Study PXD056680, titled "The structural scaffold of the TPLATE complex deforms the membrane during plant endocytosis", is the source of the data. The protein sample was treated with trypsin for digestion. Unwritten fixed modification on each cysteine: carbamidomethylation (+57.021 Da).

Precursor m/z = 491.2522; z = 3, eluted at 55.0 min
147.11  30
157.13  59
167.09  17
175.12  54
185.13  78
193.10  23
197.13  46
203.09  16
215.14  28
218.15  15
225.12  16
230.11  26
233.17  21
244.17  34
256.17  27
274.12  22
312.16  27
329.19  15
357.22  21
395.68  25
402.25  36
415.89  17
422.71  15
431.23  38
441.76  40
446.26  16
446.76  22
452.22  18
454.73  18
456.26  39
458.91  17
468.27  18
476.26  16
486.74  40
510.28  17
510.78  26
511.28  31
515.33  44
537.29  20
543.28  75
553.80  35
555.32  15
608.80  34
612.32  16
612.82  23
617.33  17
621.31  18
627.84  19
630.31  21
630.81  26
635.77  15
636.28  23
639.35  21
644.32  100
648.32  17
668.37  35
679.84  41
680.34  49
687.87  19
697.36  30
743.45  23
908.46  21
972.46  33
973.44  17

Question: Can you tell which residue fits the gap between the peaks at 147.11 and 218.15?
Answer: With a residue mass of 71.04, alanine (A) matches the gap of 71.04.

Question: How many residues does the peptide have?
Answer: Residues: 15.

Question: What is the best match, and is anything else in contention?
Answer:
#1 LAAMLGAM[Oxidation]HGDGIAK - very high, 99%

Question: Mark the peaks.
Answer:
147.11: y1 +K
218.15: y2 +A
697.36: y7
422.71: y8^2 +M[Oxidation]
972.46: y10 +GA
486.74: y10^2
543.28: y11^2 +L
608.80: y12^2 +M
644.32: y13^2 +A
679.84: y14^2 +A
185.13: b2 +LA
256.17: b3 +A
680.34: y7-17
908.46: y10-64
454.73: y10-64^2
511.28: y11-64^2
612.32: y13-64^2
157.13: a2
274.12: AAM internal
612.82: y13-64^2 M+1

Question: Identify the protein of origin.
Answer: (thale cress) hypothetical protein (AXX17_At5g56720, A0A178UDG0), residues 180 to 194.

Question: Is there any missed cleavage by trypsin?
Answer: The peptide contains none.